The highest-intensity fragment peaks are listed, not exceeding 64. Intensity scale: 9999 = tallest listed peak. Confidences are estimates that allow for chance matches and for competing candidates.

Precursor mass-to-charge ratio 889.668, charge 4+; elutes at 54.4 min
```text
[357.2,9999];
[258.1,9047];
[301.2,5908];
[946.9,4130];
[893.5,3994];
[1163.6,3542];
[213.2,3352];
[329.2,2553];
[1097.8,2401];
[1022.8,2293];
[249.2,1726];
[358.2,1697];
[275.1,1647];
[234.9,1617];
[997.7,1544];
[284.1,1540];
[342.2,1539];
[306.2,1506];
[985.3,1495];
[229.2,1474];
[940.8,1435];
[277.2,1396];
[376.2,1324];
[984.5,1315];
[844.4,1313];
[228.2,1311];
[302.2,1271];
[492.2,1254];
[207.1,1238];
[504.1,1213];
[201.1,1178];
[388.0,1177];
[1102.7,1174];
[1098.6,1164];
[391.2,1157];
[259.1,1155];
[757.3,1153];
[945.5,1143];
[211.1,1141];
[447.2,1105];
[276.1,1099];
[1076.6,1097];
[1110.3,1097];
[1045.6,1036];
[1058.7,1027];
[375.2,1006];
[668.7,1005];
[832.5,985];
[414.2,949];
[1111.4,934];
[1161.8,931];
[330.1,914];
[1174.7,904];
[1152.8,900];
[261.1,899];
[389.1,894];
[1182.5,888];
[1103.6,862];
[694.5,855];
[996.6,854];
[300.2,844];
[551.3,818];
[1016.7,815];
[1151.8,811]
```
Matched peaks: 258.1 [b3], 329.2 [b4], 357.2 [y3], 358.2 [y3 M+1], 492.2 [b5], 757.3 [y7], 844.4 [y8], 893.5 [y23^3], 945.5 [y9], 946.9 [y24^3], 1045.6 [y18^2], 1058.7 [y10], 1110.3 [y19^2], 1174.7 [y20^2]
Best match: GEAAYLNC(cam)PMTEEEFDRFHEALTSAETVPLK
Confidence in the match: confident
Elemental formula: C155H235N39O53S2; Monoisotopic mass: 3554.6334 Da; Intensity explained: 37%; Backbone bonds with an ion: 13 of 30; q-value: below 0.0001; Protein: Methylenetetrahydrofolate--tRNA-(uracil-5-)-methyltransferase TrmFO (trmFO, P39815); Organism: Bacillus subtilis; Observed mass: 3554.643 Da; Order taken from the database: G1-A3, L6-N7, P9-T11, E14-A21, A25-V28, P29-K31

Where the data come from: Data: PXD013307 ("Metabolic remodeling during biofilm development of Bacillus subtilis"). The sample under study is from Bacillus subtilis subsp. subtilis NCIB 3610 = ATCC 6051 = DSM 10. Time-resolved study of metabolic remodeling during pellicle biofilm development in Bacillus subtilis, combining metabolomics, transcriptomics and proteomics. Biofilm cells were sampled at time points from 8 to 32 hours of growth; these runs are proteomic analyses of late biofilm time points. Sample conditions: strain: NCIB 3610; material: pellicle biofilm cells; time: 32 h. Proteins were proteolysed with trypsin. Tandem mass spectra were obtained by HCD. Fragments were measured at unit resolution, so match them within 0.5 m/z.